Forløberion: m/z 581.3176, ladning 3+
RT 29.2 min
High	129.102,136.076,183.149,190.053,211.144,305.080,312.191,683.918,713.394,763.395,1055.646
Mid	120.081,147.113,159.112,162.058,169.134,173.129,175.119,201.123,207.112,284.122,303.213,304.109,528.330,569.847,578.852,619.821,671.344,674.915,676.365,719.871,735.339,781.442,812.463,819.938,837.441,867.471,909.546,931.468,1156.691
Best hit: (ac)-M(ox)DAPLTPELKAELKK
Chance of being right: 0.90
Next best: none
Formula: C77H132N18O25S | Precursor error: -1.3 ppm | Intensity explained: 58% | Order taken from the database: P4-L5, P7-K14
Ions assigned: {"147.113": "y1", "1055.646": "y9", "528.330": "y9(2+)", "1156.691": "y10", "578.852": "y10(2+)", "683.918": "y12(2+)", "190.053": "b1", "305.080": "b2", "129.102": "y1-H2O", "569.847": "y10-H2O(2+)", "674.915": "y12-H2O(2+)", "162.058": "a1", "183.149": "int PL-CO", "211.144": "int PL", "284.122": "int DAP", "312.191": "int PLT"}

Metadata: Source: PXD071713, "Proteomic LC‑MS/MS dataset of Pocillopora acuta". Organism: Pocillopora acuta. Experimental condition: material: whole larvae (pool of 10); time: planula larva. The digestion used trypsin. For these measurements the instrument was Q Exactive HF and fragmentation was done by HCD.